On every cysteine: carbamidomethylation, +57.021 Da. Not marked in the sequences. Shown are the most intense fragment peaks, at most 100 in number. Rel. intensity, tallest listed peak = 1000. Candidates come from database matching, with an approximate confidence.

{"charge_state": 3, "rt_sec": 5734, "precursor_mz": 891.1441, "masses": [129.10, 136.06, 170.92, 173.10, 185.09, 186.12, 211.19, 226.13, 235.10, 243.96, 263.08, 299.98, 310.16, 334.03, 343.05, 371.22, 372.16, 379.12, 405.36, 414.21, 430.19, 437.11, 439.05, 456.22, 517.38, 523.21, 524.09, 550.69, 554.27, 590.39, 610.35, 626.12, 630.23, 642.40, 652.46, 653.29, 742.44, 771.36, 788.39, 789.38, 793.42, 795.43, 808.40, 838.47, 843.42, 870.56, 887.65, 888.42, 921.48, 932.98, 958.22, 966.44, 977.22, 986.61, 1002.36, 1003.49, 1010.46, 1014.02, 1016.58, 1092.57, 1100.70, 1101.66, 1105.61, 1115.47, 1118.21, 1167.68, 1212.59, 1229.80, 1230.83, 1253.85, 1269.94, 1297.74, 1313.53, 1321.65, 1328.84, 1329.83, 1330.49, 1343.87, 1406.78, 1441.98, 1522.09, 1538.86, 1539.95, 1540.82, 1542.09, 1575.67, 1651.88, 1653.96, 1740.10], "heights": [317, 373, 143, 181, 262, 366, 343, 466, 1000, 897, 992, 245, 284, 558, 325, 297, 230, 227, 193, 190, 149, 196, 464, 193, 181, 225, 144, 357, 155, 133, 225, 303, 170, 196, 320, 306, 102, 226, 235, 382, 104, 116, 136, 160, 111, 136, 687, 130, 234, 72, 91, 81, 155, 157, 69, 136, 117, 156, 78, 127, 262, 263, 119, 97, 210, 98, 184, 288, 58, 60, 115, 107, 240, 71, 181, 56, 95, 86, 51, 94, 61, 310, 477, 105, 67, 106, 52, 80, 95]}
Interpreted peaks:
| m/z | ion |
|---|---|
| 243.96 | y_2 +PK |
| 788.39 | y_7 |
| 887.65 | y_8 +V |
| 986.61 | y_9 +V |
| 1100.70 | y_10 +N |
| 1229.80 | y_11 +E |
| 1328.84 | y_12 +V |
| 1441.98 | y_13 +L |
| 1538.86 | y_14 +P |
| 1651.88 | y_15 +L |
| 642.40 | y_18 3+ +GES |
| 742.44 | y_21 3+ +GQD |
| 263.08 | b_2 +VY |
| 334.03 | b_3 +A |
| 1343.87 | b_13 |
| 843.42 | b_16 2+ +VEN |
| 129.10 | y_1-H2O |
| 226.13 | y_2-H2O |
| 771.36 | y_7-NH3 |
| 1002.36 | b_10-H2O |
| 1003.49 | b_10-NH3 |
| 1115.47 | b_11-H2O |
| 235.10 | a_2 |
| 1105.61 | a_11 |
| 1212.59 | y_11-NH3 or b_12-H2O |
| 136.06 | immonium Y |
| 1230.83 | y_11 M+1 |
| 1329.83 | y_12 M+1 |
Suggested sequence: VYALGQDGESLPLVENVVTTVDKPK
Chance of being right: 99%
Modifications: none
Monoisotopic mass: 2670.4116 Da
Error: -0.4 ppm
Backbone bonds with an ion: 14 of 24
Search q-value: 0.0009
From protein: Fibronectin (fn1a, B0S602)
Order not fixed by the main ion series: V1-Y2, G5-D7, G8-S10, T19-K23, P24-K25

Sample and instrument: Sampled organism(s): Danio rerio. Proteolysis was carried out with trypsin. MS/MS on LTQ Orbitrap, fragmentation by HCD. Fragments were measured at unit resolution, so match them within 0.5 m/z.